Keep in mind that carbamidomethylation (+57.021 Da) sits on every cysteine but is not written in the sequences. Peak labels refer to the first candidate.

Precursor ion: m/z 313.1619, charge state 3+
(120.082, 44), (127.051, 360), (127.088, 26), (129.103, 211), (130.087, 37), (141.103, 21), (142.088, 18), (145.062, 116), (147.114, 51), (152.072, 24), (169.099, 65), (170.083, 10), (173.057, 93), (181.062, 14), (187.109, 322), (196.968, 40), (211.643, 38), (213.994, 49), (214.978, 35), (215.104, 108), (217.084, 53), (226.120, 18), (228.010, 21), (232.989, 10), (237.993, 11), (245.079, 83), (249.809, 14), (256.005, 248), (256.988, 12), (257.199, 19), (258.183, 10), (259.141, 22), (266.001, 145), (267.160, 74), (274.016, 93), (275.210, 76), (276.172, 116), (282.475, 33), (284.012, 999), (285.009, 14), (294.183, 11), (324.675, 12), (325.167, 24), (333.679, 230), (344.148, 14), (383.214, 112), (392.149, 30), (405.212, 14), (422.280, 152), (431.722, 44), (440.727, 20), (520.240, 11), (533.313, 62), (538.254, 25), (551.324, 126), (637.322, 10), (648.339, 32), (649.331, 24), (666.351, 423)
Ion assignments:
- y5, 666.351
- y5(2+), 333.679
- y1-H2O, 129.103
- y3, 422.280
- y4, 551.324
- a2, 145.062
- y6(2+), 383.214
- b2, 173.057
- y2, 275.210
- y4-H2O(2+), 267.160
- y4-H2O, 533.313
- y1, 147.114
- immonium F, 120.082
- y7-H2O(2+), 431.722
- y3(2+), 211.643
- y1-NH3, 130.087
- y5-H2O, 648.339
- int DEF, 392.149
- y5-NH3(2+), 325.167
- y7(2+), 440.727
- y2-H2O, 257.199
- int VDE, 344.148
- y5-H2O(2+), 324.675
- int DEFK, 520.240
- y2-NH3, 258.183
Candidate: GDVDEFKK, probability 0.99
Modifications: none; Formula: C41H64N10O15; Calculated monoisotopic mass: 936.4553 Da; Error: +9.2 ppm; Cleavages seen: 7 of 7; Protein's organism: Homo sapiens

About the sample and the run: The sample was sourced from Homo sapiens. The protein sample was treated with trypsin for digestion. These are HCD spectra.